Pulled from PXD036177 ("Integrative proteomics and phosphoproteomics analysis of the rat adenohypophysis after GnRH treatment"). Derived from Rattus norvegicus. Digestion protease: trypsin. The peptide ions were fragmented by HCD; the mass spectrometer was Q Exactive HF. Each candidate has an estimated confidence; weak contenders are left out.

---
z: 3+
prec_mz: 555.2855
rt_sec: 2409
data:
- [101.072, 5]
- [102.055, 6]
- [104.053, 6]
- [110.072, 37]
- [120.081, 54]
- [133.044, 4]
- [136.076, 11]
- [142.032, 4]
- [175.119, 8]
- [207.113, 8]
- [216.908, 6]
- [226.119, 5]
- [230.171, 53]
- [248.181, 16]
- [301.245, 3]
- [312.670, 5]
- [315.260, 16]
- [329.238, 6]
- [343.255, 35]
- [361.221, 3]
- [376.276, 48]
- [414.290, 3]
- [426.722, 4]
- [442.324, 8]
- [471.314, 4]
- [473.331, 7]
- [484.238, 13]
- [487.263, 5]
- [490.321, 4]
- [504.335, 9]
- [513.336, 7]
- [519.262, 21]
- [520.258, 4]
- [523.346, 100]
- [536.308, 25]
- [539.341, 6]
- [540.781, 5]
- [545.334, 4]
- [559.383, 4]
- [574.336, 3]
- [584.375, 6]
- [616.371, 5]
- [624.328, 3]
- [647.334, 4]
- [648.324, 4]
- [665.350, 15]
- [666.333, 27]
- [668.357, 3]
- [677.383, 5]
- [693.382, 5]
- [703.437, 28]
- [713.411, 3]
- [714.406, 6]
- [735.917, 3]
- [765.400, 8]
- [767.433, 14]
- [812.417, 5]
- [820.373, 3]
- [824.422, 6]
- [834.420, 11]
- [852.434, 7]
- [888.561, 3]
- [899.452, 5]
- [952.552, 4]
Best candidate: (+229.16)-SSDFVSFEC(+57.02)K(+229.16) - 0.99
Chemical formula: C68[13C]8H116N14[15N]2O23S; Calculated monoisotopic mass: 1662.8329 Da; Share of listed intensity explained: 39%; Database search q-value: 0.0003; Protein's organism: Rattus norvegicus; Observed mass: 1662.835 Da
Peak labels: 102.055 is Imm-E, 120.081 is Imm-F, 133.044 is Imm-C(cam), 230.171 is whole tag, 376.276 is y1, 519.262 is b3, 536.308 is y2, 647.334 is y3-H2O, 648.324 is b4-H2O, 665.350 is y3, 666.333 is b4, 765.400 is b5, 812.417 is y4, 834.420 is b6-H2O, 852.434 is b6, 899.452 is y5